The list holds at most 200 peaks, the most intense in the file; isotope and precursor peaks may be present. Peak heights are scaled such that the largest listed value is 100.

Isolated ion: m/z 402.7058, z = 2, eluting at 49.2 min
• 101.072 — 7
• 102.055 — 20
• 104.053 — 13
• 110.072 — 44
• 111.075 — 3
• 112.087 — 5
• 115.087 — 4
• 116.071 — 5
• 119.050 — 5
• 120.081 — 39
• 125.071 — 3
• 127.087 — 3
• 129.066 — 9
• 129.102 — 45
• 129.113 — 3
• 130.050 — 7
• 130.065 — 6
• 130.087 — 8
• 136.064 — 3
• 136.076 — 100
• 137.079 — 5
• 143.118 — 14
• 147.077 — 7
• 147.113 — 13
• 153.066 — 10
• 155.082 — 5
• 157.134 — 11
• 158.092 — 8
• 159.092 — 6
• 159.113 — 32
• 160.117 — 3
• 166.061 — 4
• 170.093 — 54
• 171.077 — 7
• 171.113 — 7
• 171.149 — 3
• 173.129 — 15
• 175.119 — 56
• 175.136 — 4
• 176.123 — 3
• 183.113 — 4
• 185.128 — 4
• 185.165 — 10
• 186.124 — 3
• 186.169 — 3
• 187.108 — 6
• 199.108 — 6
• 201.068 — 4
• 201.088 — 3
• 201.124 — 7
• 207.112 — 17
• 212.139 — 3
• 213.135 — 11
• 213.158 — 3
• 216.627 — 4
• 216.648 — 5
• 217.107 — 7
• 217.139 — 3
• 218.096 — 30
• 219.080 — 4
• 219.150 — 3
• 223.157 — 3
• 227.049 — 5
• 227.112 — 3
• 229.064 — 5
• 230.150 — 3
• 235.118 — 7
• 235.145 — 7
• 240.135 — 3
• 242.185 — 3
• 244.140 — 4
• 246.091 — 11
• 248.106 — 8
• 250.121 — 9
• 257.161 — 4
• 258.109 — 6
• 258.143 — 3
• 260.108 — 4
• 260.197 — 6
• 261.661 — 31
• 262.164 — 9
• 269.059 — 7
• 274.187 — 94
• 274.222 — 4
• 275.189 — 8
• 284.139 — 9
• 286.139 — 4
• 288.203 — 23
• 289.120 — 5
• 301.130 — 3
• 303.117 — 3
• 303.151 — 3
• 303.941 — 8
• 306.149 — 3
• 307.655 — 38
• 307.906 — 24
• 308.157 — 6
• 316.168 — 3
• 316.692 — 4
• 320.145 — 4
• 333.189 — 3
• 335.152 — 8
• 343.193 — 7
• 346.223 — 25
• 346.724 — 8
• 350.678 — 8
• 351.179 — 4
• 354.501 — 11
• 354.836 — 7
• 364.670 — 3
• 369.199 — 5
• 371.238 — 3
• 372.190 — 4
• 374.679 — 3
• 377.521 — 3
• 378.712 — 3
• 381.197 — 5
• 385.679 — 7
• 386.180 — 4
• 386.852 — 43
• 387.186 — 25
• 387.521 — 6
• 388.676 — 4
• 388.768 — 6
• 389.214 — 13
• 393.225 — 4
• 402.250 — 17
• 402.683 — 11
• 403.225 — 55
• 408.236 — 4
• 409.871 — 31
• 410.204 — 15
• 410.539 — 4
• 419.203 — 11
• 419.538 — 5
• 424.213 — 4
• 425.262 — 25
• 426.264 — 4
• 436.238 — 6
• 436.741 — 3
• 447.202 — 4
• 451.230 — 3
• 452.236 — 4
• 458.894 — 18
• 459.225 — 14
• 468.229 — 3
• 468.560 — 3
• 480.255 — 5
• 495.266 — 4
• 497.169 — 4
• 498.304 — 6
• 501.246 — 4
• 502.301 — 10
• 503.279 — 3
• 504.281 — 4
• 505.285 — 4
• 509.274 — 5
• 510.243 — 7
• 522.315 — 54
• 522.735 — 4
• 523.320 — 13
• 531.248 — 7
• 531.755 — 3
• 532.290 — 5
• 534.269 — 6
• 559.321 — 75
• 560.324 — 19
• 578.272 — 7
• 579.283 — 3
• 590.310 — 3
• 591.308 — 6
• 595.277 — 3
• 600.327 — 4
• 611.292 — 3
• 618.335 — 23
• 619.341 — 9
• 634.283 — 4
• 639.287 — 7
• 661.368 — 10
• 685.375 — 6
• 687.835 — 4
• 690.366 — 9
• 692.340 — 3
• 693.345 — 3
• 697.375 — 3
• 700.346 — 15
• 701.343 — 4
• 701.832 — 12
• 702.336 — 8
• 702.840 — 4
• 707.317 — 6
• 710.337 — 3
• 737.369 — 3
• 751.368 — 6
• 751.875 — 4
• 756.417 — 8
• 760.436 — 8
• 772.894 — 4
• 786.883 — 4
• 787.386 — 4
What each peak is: [(175.119, "y1 +R"), (274.187, "y2 +V"), (389.214, "y3 +D"), (502.301, "y4 +I"), (559.321, "y5 +G"), (690.366, "y6 +M"), (246.091, "b2 +NM"), (303.117, "b3 +G"), (158.092, "y1-NH3"), (257.161, "y2-NH3"), (372.190, "y3-NH3"), (229.064, "b2-NH3"), (218.096, "a2"), (286.139, "internal-GID"), (104.053, "immonium M"), (112.087, "immonium R-NH3"), (129.113, "immonium R"), (176.123, "y1 M+1"), (275.189, "y2 M+1"), (560.324, "y5 M+1")]
Top hit: NMGIDVR 99%
Mods: none; Formula: C32H57N11O11S; Calculated monoisotopic mass: 803.3960 Da; Precursor error: +1.3 ppm; Explained intensity: 19%; Bonds covered: 6 of 6; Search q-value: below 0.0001; Protein match: Protein arginine methyltransferase NDUFAF7, mitochondrial (Ndufaf7, Q9CWG8); Protein positions: 357-363; Neutral mass: 803.397 Da; Order not shown by the fragments: none

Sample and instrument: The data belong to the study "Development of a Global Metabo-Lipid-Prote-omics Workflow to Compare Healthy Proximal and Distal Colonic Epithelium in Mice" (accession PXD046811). In terms of species, the sample is from Mus musculus. Sample details: genotype: wild type; health: healthy. Proteins were cut into peptides with trypsin. The measurements used Q Exactive HF-X as the mass spectrometer and HCD for fragmentation.